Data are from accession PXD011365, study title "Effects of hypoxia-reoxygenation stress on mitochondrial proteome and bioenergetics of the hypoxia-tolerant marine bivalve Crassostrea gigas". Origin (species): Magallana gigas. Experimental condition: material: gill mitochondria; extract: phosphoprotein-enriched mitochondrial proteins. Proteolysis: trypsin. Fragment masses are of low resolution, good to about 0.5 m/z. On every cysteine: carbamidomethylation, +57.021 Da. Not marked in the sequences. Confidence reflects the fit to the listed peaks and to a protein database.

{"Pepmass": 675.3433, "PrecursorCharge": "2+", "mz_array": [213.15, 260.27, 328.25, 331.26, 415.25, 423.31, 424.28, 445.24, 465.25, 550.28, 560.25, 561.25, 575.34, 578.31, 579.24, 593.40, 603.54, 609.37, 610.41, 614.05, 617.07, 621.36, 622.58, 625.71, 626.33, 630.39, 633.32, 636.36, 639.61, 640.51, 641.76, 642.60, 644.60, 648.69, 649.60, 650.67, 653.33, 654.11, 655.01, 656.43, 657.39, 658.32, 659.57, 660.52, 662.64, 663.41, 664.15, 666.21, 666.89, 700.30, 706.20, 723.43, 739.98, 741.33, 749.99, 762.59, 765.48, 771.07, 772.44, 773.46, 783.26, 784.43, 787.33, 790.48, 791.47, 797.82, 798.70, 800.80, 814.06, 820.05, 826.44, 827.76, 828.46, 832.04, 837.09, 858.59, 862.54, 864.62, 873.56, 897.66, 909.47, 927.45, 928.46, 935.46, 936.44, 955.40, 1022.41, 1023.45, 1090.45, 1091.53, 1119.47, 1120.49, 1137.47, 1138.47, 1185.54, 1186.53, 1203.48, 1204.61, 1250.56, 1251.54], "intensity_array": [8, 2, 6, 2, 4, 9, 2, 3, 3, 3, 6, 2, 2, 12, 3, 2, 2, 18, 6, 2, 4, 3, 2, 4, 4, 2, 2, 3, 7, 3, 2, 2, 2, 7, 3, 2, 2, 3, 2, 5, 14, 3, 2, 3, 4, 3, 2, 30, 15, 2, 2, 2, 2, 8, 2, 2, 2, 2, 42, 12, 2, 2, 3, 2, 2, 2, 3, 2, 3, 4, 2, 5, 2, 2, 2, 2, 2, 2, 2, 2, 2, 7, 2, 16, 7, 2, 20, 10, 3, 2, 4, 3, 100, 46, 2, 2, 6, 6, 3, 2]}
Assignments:
| m/z | ion |
|---|---|
| 423.31 | y3 |
| 609.37 | y4 |
| 772.44 | y5 |
| 935.46 | y6 |
| 1022.41 | y7 |
| 1137.47 | y8 |
| 1250.56 | y9 |
| 213.15 | b2 |
| 328.25 | b3 |
| 415.25 | b4 |
| 578.31 | b5 |
| 741.33 | b6 |
| 927.45 | b7 |
| 1090.45 | b8 |
| 1119.47 | y8-18 |
| 560.25 | b5-18 |
| 723.43 | b6-18 |
| 1185.54 | b9-18 |
| 550.28 | a5 |
| 666.21 | parent-18^2 |
| 424.28 | y3 iso1 |
| 561.25 | b5-18 iso1 |
| 579.24 | b5 iso1 |
| 610.41 | y4 iso1 |
| 773.46 | y5 iso1 |
| 928.46 | b7 iso1 |
| 936.44 | y6 iso1 |
| 1023.45 | y7 iso1 |
| 1091.53 | b8 iso1 |
| 1138.47 | y8 iso1 |
| 1251.54 | y9 iso1 |
Suggested sequence: VLDSYYWYLK [99%]
Modified residues: none | Formula: C68H92N12O17 | Calculated monoisotopic mass: 1348.6703 Da | Mass error: +1.3 ppm | Explained intensity: 66% | Backbone bonds with an ion: 8 of 9 | Precursor neutral mass: 1348.672 Da